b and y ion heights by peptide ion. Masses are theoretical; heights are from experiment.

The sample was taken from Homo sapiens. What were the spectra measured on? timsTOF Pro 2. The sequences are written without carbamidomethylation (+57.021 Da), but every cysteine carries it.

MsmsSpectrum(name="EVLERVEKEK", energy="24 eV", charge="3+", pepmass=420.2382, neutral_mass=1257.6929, mzs=[276.155, 314.177, 394.735, 404.250, 428.232, 459.256, 492.280, 515.798, 533.293, 565.332, 627.346, 632.361, 726.414, 917.505, 1030.589], intensities=[20, 35, 37, 27, 39, 100, 25, 43, 18, 35, 26, 22, 17, 5, 9], ann=["y2", "b5^2+", "y6^2+", "y3", "b7^2+", "y7^2+", "b8^2+", "y8^2+", "y4", "y9^2+", "b5", "y5", "b6", "y7", "y8"])

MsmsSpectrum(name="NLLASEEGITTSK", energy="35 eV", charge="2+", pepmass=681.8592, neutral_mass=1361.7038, mzs=[228.134, 335.193, 341.218, 412.255, 436.240, 499.287, 549.324, 606.346, 735.388, 757.373, 814.394, 864.431, 927.478, 951.463, 1022.500, 1135.584], intensities=[45, 19, 43, 37, 47, 40, 20, 91, 65, 38, 45, 45, 34, 56, 100, 36], ann=["b2", "y3", "b3", "b4", "y4", "b5", "y5", "y6", "y7", "b7", "b8", "y8", "b9", "y9", "y10", "y11"])

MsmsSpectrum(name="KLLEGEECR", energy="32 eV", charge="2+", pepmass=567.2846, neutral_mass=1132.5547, mzs=[335.150, 355.270, 464.192, 484.313, 593.235, 650.256, 779.299, 892.383, 1005.467], intensities=[25, 27, 28, 38, 19, 15, 27, 100, 21], ann=["y2", "b3", "y3", "b4", "y4", "y5", "y6", "y7", "y8"])

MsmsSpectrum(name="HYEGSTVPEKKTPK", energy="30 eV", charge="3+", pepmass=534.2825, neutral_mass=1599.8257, mzs=[244.166, 301.130, 414.253, 430.172, 473.308, 487.194, 574.226, 601.403, 650.859, 675.273, 679.341, 730.446, 732.391, 774.342, 827.499, 926.567], intensities=[43, 90, 74, 76, 76, 56, 100, 30, 98, 91, 77, 34, 49, 86, 100, 12], ann=["y2", "b2", "y7^2+", "b3", "y4", "b4", "b5", "y5", "y12^2+", "b6", "b12^2+", "y6", "y13^2+", "b7", "y7", "y8"])

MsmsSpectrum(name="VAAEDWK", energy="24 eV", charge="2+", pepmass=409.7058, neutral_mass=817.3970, mzs=[333.192, 448.219, 577.262, 648.299, 672.299, 719.336], intensities=[27, 19, 17, 100, 20, 56], ann=["y2", "y3", "y4", "y5", "b6", "y6"])

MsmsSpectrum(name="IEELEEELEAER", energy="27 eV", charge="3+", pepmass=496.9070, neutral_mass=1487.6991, mzs=[309.166, 372.177, 375.199, 485.261, 504.241, 614.303, 617.325, 743.346, 746.368, 872.388, 875.411, 1004.453], intensities=[37, 37, 32, 15, 100, 28, 27, 31, 26, 11, 15, 36], ann=["y5^2+", "b3", "y3", "b4", "y4", "b5", "y5", "b6", "y6", "b7", "y7", "y8"])

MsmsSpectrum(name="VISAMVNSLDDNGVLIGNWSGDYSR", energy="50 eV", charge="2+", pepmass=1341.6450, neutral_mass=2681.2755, mzs=[502.269, 540.241, 597.263, 601.338, 684.295, 715.381, 802.413, 870.374, 984.417, 1030.524, 1041.438, 1154.522, 1267.607, 1316.615, 1415.683, 1528.768, 1641.852], intensities=[52, 64, 41, 61, 14, 60, 100, 26, 59, 33, 91, 29, 58, 64, 25, 13, 76], ann=["b5", "y4", "y5", "b6", "y6", "b7", "b8", "y7", "y8", "b10", "y9", "y10", "y11", "b13", "b14", "b15", "b16"])

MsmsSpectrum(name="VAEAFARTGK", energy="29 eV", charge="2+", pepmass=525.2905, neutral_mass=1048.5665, mzs=[300.155, 305.182, 461.283, 532.320, 679.389, 745.399, 750.426, 846.447, 879.468, 903.468, 950.505], intensities=[40, 79, 60, 14, 100, 56, 53, 29, 68, 41, 17], ann=["b3", "y3", "y4", "y5", "y6", "b7", "y7", "b8", "y8", "b9", "y9"])

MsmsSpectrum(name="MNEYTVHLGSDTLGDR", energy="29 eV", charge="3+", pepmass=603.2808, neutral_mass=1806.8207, mzs=[246.091, 347.167, 375.133, 438.189, 535.765, 561.299, 635.823, 639.244, 717.355, 781.876, 820.380, 838.897, 875.372, 933.464, 1070.522, 1270.639], intensities=[40, 33, 56, 35, 100, 17, 74, 52, 36, 57, 41, 75, 24, 45, 20, 20], ann=["b2", "y3", "b3", "b7^2+", "y10^2+", "y5", "y12^2+", "b5", "y13^2+", "y14^2+", "y8", "y15^2+", "b7", "y9", "y10", "y12"])

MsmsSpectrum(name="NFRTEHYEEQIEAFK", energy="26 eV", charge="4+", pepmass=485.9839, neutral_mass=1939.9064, mzs=[294.181, 365.218, 474.720, 494.261, 539.241, 603.762, 607.345, 648.310, 667.792, 785.369, 840.405, 948.432, 1206.517], intensities=[47, 32, 100, 45, 38, 60, 32, 27, 86, 40, 5, 34, 15], ann=["y2", "y3", "b7^2+", "y4", "b8^2+", "b9^2+", "y5", "b5", "b10^2+", "b6", "y13^2+", "b7", "b9"])

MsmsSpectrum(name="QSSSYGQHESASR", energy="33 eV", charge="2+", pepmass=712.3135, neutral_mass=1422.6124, mzs=[262.151, 303.130, 420.220, 549.263, 553.225, 686.322, 738.305, 814.380, 871.402, 875.364, 1004.407, 1121.497], intensities=[98, 51, 60, 100, 50, 51, 25, 60, 86, 62, 14, 94], ann=["y2", "b3", "y4", "y5", "b5", "y6", "b7", "y7", "y8", "b8", "b9", "y10"])

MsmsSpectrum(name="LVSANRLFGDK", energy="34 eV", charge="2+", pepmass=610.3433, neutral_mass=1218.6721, mzs=[262.140, 466.230, 579.314, 641.373, 735.415, 754.457, 849.458, 901.525, 920.495, 958.547, 1007.527, 1073.574, 1106.595], intensities=[24, 37, 38, 40, 19, 36, 24, 35, 48, 21, 100, 27, 27], ann=["y2", "y4", "y5", "b6", "y6", "b7", "y7", "b8", "y8", "b9", "y9", "b10", "y10"])

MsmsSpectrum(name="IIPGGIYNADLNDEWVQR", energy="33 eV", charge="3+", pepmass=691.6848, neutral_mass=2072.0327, mzs=[303.178, 402.246, 530.265, 551.355, 588.325, 680.318, 714.419, 717.368, 832.395, 923.940, 946.438, 1014.525, 1174.549, 1359.629], intensities=[47, 84, 99, 55, 100, 35, 44, 53, 90, 47, 52, 22, 36, 40], ann=["y2", "y3", "y8^2+", "b6", "y4", "y11^2+", "b7", "y5", "y6", "y16^2+", "y7", "b10", "y9", "y11"])